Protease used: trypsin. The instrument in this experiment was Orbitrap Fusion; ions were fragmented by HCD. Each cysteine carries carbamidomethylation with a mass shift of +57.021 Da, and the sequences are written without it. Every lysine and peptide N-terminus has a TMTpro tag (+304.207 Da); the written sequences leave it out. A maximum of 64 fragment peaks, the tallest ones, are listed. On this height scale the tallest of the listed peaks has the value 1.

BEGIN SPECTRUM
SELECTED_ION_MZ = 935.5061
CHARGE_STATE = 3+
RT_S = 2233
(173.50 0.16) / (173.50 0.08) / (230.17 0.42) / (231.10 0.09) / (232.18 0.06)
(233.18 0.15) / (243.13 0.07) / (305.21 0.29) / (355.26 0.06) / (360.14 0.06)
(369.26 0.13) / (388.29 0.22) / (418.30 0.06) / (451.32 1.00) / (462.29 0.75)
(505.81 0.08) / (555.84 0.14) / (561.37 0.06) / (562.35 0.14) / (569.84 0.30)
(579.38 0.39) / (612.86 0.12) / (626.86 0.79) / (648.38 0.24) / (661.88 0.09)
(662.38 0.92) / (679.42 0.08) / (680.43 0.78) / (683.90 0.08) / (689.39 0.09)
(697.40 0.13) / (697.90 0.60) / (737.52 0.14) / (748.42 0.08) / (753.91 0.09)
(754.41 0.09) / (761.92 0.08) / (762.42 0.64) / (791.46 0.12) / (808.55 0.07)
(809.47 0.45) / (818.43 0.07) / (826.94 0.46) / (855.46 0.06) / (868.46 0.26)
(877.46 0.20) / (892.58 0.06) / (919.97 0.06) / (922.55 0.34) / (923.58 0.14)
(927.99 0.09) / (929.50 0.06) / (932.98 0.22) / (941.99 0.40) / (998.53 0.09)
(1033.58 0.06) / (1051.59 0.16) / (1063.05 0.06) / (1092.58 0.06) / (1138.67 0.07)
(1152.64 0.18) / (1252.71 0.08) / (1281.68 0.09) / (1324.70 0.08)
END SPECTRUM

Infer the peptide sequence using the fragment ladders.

With a charge of 3+, the precursor at m/z 935.5061 amounts to 2803.496 Da as a neutral molecule.

The y-ion series, read from the C-terminus, with a start of 19.018 (water plus a proton):
y1 451.32: +432.30 = K(+304.21)
y2 579.38: +128.06 = Q
y3 680.43: +101.05 = T
y4 809.47: +129.04 = E
y5 922.55: +113.08 = L/I
y6 1051.59: +129.04 = E
y7 1152.64: +101.05 = T
y8 1281.68: +129.04 = E
From the last y ion to the whole peptide (MH+): 1522.82 = an unassigned stretch

From the N-terminus, the b series, with one proton (1.007) as its origin:
b1 737.52: +736.51 = K(+304.21) with the terminal +304.21
b2 808.55: +71.03 = A
b3 923.58: +115.03 = D
b5 1138.67: +215.09 = maybe N + T, or Q + S; order not shown
b6 1252.71: +114.04 = N

Given the precursor mass, the b ion at 1252.71 and the y ion at 1281.68 break bonds that are 271.12 apart: maybe D + R; order not shown

These singly charged ions give only part of the sequence: KAD<215.09>N<271.12>ETELETQK. Read L as L or I.

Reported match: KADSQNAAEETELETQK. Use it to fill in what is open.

- SQ: calculated 215.091, observed 215.09
- AAE: calculated 271.117, observed 271.12
The whole peptide comes to 2803.502 Da, against 2803.496 measured.

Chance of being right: 0.99
Peak labels: 451.32 is y1 | 662.38 is b7^2 | 626.86 is b6^2 | 680.43 is y3 | 462.29 is b3^2 | 762.42 is b9^2 | 697.90 is b8^2 | 826.94 is b10^2 | 809.47 is y4 | 941.99 is b12^2 | 579.38 is y2 | 922.55 is y5 | 569.84 is b5^2 | 305.21 is tag ion | 868.46 is b11-H2O^2 | 932.98 is b12-H2O^2 | 877.46 is b11^2 | 1152.64 is y7 | 1051.59 is y6 | 923.58 is b3 | 562.35 is y2-NH3 | 737.52 is b1 | 369.26 is b1^2 | 791.46 is y4-H2O | 998.53 is b13^2 | 754.41 is b9-NH3^2 13C | 231.10 is ET internal | 753.91 is b9-NH3^2 | 689.39 is b8-NH3^2 | 1281.68 is y8 | 1252.71 is b6 | 505.81 is b4^2 | 243.13 is EL internal | 1138.67 is b5 | 818.43 is b10-NH3^2 | 808.55 is b2 | 1033.58 is y6-H2O | 1063.05 is b14^2 | 929.50 is p-H2O^3 | 360.14 is EET internal | 561.37 is y2-H2O